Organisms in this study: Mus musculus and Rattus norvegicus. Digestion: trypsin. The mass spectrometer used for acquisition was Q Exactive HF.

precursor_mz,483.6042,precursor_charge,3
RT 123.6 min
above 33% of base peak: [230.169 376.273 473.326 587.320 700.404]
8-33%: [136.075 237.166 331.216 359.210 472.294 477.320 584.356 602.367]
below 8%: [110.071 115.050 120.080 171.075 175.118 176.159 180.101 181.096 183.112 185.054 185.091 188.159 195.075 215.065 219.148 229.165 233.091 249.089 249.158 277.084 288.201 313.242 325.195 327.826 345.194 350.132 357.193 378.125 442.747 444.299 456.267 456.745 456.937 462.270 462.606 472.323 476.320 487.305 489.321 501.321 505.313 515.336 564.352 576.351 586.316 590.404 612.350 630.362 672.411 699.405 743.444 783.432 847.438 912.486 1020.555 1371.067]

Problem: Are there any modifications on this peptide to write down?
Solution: Yes, it bears a TMT 6/10/11-plex tag on the N-terminus, oxidation on M5 and a TMT 6/10/11-plex tag on K8.

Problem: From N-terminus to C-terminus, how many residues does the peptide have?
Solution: Residue count: 8.

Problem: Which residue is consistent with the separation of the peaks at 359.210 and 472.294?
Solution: Spacing 113.084 -> leucine or isoleucine (L/I), residue mass 113.084.

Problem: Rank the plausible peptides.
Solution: [TMT6plex]-ELDIM[Oxidation]EPK[TMT6plex]
Certainty: 99%

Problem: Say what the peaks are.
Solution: b3 at 587.320 | y2 at 473.326 | y1 at 376.273 | b4 at 700.404 | cleaved tag at 230.169 | b1 at 359.210 | y2^2+ at 237.166 | y3-H2O at 584.356 | b2 at 472.294 | a1 at 331.216 | y3 at 602.367 | b5 at 847.438 | a2 at 444.299 | a4 at 672.411 | b6-CH4SO at 912.486 | parent-CH4SO^3+ isotope at 462.606 | internal M[Oxidation]E at 277.084 | parent-CH4SO^3+ at 462.270 | internal M[Oxidation]E-CO at 249.089

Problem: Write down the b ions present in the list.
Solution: b1, b2, b3, b4 and b5.

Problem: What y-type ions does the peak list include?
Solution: y1, y2 and y3.